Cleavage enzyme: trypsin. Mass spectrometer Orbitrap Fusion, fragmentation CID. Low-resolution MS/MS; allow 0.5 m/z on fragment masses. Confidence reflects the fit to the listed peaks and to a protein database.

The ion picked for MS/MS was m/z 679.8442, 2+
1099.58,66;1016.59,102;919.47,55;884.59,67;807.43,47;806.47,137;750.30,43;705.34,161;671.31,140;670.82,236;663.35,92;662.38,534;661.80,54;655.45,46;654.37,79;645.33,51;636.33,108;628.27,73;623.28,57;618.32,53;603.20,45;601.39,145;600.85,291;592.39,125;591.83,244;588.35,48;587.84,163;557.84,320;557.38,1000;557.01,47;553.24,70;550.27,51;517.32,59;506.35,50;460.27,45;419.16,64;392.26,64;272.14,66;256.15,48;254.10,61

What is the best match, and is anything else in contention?
ASSPPLTSTGGVER
Match confidence: 0.99

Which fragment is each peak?
557.38,y11^2
600.85,y12^2
591.83,y12-H2O^2
670.82,precursor-H2O^2
705.34,y7
806.47,y8
636.33,b7-H2O
1016.59,y10
654.37,b7
553.24,b6
517.32,y5
919.47,y9
618.32,y6
807.43,y8 13C
460.27,y4

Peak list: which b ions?
b6 and b7.

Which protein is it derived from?
FAD dependent oxidoreductase domain-containing protein (AB1Y20_021284, A0AB34JLK5), residues 675 to 688.

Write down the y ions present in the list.
y4, y5, y6, y7, y8, y9, y10, y11 and y12.